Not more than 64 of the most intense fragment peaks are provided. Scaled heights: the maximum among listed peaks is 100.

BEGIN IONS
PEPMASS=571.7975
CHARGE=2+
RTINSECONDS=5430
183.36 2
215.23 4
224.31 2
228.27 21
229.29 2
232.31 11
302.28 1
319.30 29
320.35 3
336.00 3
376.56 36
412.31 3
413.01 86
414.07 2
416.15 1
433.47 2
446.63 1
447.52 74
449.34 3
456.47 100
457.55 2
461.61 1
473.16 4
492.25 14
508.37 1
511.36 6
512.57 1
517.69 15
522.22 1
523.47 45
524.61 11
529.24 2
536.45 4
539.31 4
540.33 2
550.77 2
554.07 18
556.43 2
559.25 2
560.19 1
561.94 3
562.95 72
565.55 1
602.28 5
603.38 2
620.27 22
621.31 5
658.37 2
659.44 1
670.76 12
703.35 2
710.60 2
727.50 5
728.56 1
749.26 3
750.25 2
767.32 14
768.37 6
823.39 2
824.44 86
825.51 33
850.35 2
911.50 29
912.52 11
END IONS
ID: AC(+57.02)SPGFFK(+229.16)
Certainty: almost certain, 99%
Mods: carbamidomethylation on C2 and a TMT 6/10/11-plex tag on K8 | Chemical formula: C50[13C]4H80N11[15N]O13S | Error: +1.0 ppm | Explained intensity: 84% | Bond coverage: 7 of 7 | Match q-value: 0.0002 | Protein match: Ephrin type-A receptor 2 (Epha2, Q03145) | Location: 276-283 | Organism: Mus musculus | Measured neutral mass: 1141.580 Da | Residues whose order the peaks leave open: none
Peak assignments:
  376.56 y1 +K(+229.16)
  523.47 y2 +F
  670.76 y3 +F
  727.50 y4 +G
  824.44 y5 +P
  413.01 y5^2+
  911.50 y6 +S
  456.47 y6^2+
  536.45 y7^2+ +C(+57.02)
  232.31 b2 +AC(+57.02)
  319.30 b3 +S
  473.16 b5 +PG
  620.27 b6 +F
  767.32 b7 +F
  710.60 y4-17
  447.52 y6-18^2+
  602.28 b6-18
  749.26 b7-18
  562.95 prec-18^2+
  524.61 y2 13C
  603.38 b6-18 13C
  621.31 b6 13C
  728.56 y4 13C
  750.25 b7-18 13C
  768.37 b7 13C
  825.51 y5 13C
  912.52 y6 13C

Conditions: The sample under study is from Mus musculus. Peptides were generated by digestion with trypsin. Spectra were recorded on Orbitrap Fusion using CID fragmentation. Fragment m/z values are accurate only to about 0.5.